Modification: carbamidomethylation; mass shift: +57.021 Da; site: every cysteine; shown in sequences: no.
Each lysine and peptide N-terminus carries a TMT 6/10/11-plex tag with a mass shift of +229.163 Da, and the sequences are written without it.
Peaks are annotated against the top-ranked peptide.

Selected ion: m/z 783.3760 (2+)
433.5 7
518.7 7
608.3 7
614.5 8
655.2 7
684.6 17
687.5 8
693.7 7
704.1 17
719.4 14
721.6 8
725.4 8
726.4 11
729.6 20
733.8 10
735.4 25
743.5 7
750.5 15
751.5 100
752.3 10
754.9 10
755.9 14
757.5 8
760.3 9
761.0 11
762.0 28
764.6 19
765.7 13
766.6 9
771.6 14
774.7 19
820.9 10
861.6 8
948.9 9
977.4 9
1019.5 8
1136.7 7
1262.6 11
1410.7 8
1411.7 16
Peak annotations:
mz,ion
687.5,b5-H2O
861.6,y9
977.4,b9
1136.7,y12
1262.6,b12
Interpretation: AESSTGSGAPGMER - high
Molecular formula: C59[13C]4H105N18[15N]O25S
Precursor error: +1.3 ppm
Explained intensity: 8%
Bonds covered: 4 of 13
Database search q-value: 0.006
From protein: Ubiquitin-like 1-activating enzyme E1 A (PAPYR_9598, A0ABQ8UAK3)
Residues: 222-235
Measured neutral mass: 1564.737 Da
Stretches of unproven order: A1-E2, S3-T5, G6-A9, P10-M12, E13-R14

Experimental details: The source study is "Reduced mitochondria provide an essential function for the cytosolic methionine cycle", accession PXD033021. Material from Paratrimastix pyriformis was analysed. Conditions of this sample: material: cells; tmt channels: differential centrifugation subcellular fractions (LOPIT). The protease here was trypsin. MS instrument: Orbitrap Fusion | fragmentation: CID. Fragments were measured at unit resolution, so match them within 0.5 m/z.